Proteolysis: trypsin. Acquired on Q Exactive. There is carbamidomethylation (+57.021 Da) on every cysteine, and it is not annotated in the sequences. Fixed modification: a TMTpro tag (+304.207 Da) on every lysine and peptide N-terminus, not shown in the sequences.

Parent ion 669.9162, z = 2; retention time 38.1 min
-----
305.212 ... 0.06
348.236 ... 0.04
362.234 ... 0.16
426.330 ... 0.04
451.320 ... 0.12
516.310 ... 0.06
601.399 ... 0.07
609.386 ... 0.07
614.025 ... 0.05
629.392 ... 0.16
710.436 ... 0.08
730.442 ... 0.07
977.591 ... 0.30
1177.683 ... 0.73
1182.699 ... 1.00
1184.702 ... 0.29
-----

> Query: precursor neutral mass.
The neutral mass is 1337.818 Da, from (m/z − 1.00728) × 2.

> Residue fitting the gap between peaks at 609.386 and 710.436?
The gap amounts to 101.050; the matching residue is threonine (T) at residue mass 101.048.

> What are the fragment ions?
451.320 (y(1)); 609.386 (y(3)); 710.436 (y(4)); 977.591 (y(7)); 362.234 (b(1)); 516.310 (b(3)); 629.392 (b(4)); 730.442 (b(5)); 601.399 (a(4)); 305.212 (intact tag)

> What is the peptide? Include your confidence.
GPGITGTK (0.99)

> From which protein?
RNA-binding protein 10 (RBM10, P98175), residues 465 to 472.

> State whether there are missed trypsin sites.
Zero.